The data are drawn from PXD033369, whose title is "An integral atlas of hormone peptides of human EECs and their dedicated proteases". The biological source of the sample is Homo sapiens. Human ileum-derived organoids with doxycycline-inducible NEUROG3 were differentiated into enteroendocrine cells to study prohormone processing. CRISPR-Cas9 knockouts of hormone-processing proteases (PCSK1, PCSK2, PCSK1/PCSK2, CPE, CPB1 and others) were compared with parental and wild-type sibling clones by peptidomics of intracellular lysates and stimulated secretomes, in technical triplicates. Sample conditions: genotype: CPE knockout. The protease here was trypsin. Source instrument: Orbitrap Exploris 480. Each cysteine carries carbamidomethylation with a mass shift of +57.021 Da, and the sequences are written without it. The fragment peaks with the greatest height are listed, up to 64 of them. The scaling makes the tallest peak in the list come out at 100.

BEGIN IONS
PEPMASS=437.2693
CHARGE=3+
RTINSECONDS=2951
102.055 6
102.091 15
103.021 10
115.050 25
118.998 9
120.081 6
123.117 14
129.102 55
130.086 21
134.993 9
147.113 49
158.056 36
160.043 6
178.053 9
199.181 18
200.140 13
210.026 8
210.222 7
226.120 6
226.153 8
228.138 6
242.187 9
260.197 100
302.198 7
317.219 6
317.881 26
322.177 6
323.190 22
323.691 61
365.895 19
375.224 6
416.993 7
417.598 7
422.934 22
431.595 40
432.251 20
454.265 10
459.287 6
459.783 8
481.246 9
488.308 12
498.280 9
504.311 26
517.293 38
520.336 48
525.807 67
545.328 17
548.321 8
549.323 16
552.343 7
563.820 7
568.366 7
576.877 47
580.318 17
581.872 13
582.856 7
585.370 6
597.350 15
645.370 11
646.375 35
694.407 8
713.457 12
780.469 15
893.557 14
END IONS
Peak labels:
mz,ion
147.113,y(1)
260.197,y(2)
375.224,y(3)
488.308,y(4)
713.457,y(6)
520.336,y(9)^2
576.877,y(10)^2
158.056,b(1)
498.280,b(4)
597.350,b(5)
694.407,b(6)
525.807,b(9)^2
129.102,y(1)-H2O
130.086,y(1)-NH3
242.187,y(2)-H2O
568.366,y(10)-NH3^2
580.318,b(5)-NH3
459.287,b(8)-H2O^2
459.783,b(8)-NH3^2
517.293,b(9)-NH3^2
431.595,parent-NH3^3
226.153,internal-PK
454.265,internal-PKLD
Match: (carb)-NLARVPKLDLK
P(correct): 0.90
Formula: C58H104N18O16
Theoretical neutral mass: 1308.7878 Da
Precursor mass error: -1.3 ppm
Cleavages seen: 9 of 10
Protein match: Secretogranin-1 (CHGB, P05060)
Residues: 588-598
Residues the ladder does not order: A3-R4